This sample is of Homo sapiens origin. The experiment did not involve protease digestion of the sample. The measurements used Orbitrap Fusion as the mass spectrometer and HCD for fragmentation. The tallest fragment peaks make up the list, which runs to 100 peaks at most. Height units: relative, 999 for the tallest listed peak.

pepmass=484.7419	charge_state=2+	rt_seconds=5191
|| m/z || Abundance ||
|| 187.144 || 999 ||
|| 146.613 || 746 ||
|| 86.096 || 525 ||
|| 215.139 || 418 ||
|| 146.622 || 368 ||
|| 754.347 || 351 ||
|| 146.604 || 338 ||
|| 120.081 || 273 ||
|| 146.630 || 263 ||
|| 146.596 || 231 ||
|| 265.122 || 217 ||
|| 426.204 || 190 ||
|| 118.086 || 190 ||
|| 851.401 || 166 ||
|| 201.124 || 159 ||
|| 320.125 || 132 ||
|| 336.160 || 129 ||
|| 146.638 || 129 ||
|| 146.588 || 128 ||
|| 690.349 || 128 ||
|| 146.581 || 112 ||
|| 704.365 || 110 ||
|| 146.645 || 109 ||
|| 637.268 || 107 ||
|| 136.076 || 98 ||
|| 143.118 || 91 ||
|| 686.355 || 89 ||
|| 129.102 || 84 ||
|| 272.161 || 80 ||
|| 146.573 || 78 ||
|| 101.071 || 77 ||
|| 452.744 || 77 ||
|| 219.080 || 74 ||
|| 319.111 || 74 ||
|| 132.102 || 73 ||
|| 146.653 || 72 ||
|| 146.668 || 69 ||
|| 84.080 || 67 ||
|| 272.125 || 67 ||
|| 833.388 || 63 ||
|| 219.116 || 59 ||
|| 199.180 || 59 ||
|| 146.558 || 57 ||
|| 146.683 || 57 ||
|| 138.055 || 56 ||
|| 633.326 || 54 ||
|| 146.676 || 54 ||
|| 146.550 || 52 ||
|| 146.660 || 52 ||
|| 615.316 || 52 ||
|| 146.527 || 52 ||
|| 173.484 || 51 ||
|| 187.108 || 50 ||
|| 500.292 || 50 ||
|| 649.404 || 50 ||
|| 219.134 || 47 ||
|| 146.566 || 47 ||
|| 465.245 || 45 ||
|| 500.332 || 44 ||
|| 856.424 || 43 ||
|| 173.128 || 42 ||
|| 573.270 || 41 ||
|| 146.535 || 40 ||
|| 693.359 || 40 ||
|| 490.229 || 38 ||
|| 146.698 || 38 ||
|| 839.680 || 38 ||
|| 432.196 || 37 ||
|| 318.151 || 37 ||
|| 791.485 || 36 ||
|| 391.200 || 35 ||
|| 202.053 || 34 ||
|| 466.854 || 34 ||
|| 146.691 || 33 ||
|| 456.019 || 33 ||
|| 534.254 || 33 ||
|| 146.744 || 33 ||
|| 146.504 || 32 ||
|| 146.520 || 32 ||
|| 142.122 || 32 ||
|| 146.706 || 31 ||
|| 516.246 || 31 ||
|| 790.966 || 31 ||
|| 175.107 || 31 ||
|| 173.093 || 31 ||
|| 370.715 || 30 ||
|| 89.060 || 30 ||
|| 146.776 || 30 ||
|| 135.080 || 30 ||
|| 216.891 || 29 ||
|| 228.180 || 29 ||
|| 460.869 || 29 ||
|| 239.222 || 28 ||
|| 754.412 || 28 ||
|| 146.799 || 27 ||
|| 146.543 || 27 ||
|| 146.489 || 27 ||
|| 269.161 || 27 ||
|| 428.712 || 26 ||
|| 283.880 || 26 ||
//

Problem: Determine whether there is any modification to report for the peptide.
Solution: Yes, it carries oxidation on M8.

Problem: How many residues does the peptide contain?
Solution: 9 residues in total.

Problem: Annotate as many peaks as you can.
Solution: 118.09 is y1 +V, 265.12 is y2 +M(ox), 336.16 is y3 +A, 754.35 is y7, 215.14 is b2 +TL, 534.25 is b5 +FGD, 633.33 is b6 +V, 704.37 is b7 +A, 851.40 is b8 +M(ox), 201.12 is y2-CH4SO, 272.16 is y3-CH4SO, 318.15 is y3-H2O, 690.35 is y7-CH4SO, 516.25 is b5-H2O, 615.32 is b6-H2O, 686.36 is b7-H2O, 833.39 is b8-H2O, 187.14 is a2, 452.74 is parent-CH4SO++, 272.13 is int. GDV, 320.13 is int. FGD, 86.10 is immonium L/I, 120.08 is immonium F

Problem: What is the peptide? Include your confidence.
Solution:
- TLFGDVAM(ox)V (secure, 99%)

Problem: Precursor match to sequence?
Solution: The m/z calculates to 484.7415, so the error is +0.8 ppm.

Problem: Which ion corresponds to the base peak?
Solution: The peak at m/z 187.144 is assigned to a2, which represents the first 2 residues (TL), charge 1+, minus CO.

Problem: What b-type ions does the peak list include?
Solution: b2, b5, b6, b7 and b8.